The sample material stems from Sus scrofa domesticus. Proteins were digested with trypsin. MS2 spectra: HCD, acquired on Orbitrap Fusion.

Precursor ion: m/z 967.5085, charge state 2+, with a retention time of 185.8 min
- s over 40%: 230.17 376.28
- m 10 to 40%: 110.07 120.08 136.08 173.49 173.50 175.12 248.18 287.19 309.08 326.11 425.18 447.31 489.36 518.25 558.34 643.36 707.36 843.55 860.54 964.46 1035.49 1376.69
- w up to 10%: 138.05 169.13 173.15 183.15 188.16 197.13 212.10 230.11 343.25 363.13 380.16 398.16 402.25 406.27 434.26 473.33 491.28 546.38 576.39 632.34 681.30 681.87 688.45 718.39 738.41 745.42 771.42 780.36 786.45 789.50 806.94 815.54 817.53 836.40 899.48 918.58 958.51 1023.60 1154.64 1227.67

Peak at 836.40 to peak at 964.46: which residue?
Subtraction gives 128.06, which matches the residue mass of glutamine (Q) (128.06).

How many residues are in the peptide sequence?
The peptide is 16 residues long.

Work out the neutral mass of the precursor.
A neutral mass of 1933.002 Da follows from (m/z − 1.00728) × 2.

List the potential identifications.
[+229.1629]-GFGTDEQAIIDVVANR
Chance of being right: 99%

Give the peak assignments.
120.08 [imm. F] | 175.12 [y1] | 230.17 [whole tag] | 287.19 [b1] | 406.27 [a2] | 434.26 [b2] | 491.28 [b3] | 558.34 [y5] | 707.36 [b5] | 786.45 [y7] | 836.40 [b6] | 958.51 [p-H2O(2+)] | 964.46 [b7] | 1035.49 [b8] | 1227.67 [y11] | 1376.69 [b11]

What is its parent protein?
Annexin (ANXA7, A0A8D1H0T0), residues 278 to 293.

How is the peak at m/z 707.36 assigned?
The identity of the m/z 707.36 peak is b5: the first 5 residues (GFGTD), charge 1+.

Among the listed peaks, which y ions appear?
y1, y5, y7 and y11.